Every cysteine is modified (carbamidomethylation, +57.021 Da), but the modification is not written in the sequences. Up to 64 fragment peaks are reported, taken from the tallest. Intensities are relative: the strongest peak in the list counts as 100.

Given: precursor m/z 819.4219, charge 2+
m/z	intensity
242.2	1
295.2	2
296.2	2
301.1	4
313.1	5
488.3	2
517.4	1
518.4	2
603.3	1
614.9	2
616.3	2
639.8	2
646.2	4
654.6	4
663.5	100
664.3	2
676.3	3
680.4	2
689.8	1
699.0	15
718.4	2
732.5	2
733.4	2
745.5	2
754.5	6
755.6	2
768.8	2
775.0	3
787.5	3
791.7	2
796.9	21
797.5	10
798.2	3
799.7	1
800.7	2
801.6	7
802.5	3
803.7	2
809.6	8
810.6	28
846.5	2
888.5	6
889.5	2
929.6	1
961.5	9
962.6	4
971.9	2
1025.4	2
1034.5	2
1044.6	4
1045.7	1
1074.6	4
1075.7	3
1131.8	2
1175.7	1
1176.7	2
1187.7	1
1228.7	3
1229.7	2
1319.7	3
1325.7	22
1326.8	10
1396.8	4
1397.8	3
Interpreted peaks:
| m/z | ion |
|---|---|
| 301.1 | y3 +GPK |
| 646.2 | y6 +ETD |
| 888.5 | y8 +LE |
| 1044.6 | y10 +GV |
| 1228.7 | y12 +PS |
| 1325.7 | y13 +P |
| 663.5 | y13++ |
| 1396.8 | y14 +A |
| 699.0 | y14++ |
| 313.1 | b3 +QLA |
| 296.2 | b3-NH3 |
| 1319.7 | b13-H2O |
| 810.6 | precursor-H2O++ |
| 889.5 | y8 iso1 |
| 1045.7 | y10 iso1 |
| 1229.7 | y12 iso1 |
| 1326.8 | y13 iso1 |
| 1397.8 | y14 iso1 |
Top hit: QLAPPSGVLEETDGPK - 99%
Molecular formula: C71H116N18O26 | Precursor error: -1.0 ppm | Explained intensity: 60% | Bond coverage: 7 of 15 | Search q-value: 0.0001 | Protein's organism: Trypanosoma brucei | Observed mass: 1636.829 Da

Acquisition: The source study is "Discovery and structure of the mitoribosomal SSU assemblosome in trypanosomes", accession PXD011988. The sample under study is from Trypanosoma brucei brucei TREU927. Conditions of this sample: strain: TREU927; material: affinity-purified mitoribosomal small subunit assembly intermediate. The protein sample was treated with trypsin for digestion. The peptides were measured on LTQ Orbitrap Elite. MS2 resolution: low (0.5 m/z tolerance).